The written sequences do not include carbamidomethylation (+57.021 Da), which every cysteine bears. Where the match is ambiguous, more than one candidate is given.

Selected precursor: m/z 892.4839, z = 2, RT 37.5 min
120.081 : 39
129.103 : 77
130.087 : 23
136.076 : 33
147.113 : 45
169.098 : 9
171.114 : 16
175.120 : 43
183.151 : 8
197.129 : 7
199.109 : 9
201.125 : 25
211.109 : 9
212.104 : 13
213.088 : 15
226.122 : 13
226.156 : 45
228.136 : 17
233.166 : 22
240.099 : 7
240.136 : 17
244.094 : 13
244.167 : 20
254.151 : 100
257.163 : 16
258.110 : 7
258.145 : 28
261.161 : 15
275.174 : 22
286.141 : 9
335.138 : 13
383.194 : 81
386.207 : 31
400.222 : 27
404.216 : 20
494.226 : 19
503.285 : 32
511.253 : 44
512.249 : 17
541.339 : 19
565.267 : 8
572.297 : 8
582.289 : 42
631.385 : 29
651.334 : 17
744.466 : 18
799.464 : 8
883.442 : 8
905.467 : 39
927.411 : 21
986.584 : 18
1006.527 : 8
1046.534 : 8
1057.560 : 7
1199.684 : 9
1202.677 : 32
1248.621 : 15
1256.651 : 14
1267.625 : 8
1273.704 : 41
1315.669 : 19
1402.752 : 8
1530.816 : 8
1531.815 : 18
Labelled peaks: 129.103 is y(1)-H2O, 130.087 is y(1)-NH3, 147.113 is y(1), 226.156 is a(2), 240.099 is int. EQ-H2O, 244.094 is int. NE, 254.151 is b(2), 257.163 is y(2)-H2O, 258.110 is int. EQ, 258.145 is y(2)-NH3, 275.174 is y(2), 383.194 is b(3), 386.207 is y(3)-H2O, 404.216 is y(3), 494.226 is b(4)-NH3, 503.285 is y(4), 511.253 is b(4), 565.267 is b(5)-NH3, 582.289 is b(5), 631.385 is y(5), 744.466 is y(6), 927.411 is b(8), 986.584 is y(8), 1202.677 is y(10), 1273.704 is y(11), 1530.816 is y(13)
Ranking:
- [+26.0157]-LNEQASEEILKVEQK, fairly high
Modifications: an acetaldehyde adduct on the N-terminus | Theoretical neutral mass: 1782.9363 Da | Bond coverage: 12 of 14 | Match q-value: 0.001 | Protein: Protein SET (SET, Q01105) | Protein's organism: Homo sapiens | Order not shown by the fragments: L1-N2, S6-E7

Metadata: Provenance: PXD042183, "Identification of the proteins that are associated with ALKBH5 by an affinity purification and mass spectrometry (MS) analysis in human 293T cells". This sample is of Homo sapiens origin. Affinity purification-mass spectrometry to identify proteins interacting with the m6A demethylase ALKBH5. HA-tagged ALKBH5 was expressed in human 293T cells, and nuclear extracts were purified with anti-HA antibody. Recorded for this sample: strain: HEK293T; material: nuclear extract; genotype: overexpression of HA-tagged ALKBH5; treatment: anti-HA affinity purification (bait HA-ALKBH5); medium: DMEM with 10% fetal bovine serum; extract: anti-HA immunoprecipitate, in-gel. Enzymatic digestion was performed using trypsin. Spectra were recorded on Q Exactive using HCD fragmentation.